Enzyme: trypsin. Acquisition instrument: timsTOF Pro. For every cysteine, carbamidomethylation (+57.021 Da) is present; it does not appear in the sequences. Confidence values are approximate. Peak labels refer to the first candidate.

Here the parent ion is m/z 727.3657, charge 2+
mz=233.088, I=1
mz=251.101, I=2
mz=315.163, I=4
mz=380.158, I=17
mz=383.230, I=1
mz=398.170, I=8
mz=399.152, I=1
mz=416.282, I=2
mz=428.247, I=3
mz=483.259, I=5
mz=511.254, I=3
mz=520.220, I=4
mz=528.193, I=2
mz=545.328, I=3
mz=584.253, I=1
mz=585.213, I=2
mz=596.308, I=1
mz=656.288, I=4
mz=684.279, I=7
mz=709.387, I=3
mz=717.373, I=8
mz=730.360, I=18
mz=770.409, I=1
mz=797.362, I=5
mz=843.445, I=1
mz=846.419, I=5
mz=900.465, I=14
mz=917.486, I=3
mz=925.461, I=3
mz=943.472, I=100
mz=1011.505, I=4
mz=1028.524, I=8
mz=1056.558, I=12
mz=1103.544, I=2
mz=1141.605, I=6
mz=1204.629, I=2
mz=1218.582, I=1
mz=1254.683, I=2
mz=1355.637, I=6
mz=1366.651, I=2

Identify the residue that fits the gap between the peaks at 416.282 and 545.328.
Gap 129.046: glutamate (E), residue mass 129.043.

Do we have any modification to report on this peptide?
No modifications to list.

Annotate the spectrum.
  943.47 y9
  380.16 b3-18
  1056.56 y10
  398.17 b3
  717.37 y7
  846.42 y8
  483.26 a4
  511.25 b4
  925.46 y9-18
  545.33 y5
  251.10 b2
  416.28 y4
  585.21 internal-PEGDEG
  528.19 internal-PEGDE
  233.09 b2-18
  399.15 internal-PEGD

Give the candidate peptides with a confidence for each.
YSFLPEGDEGVLK - 99%

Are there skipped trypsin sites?
None were missed.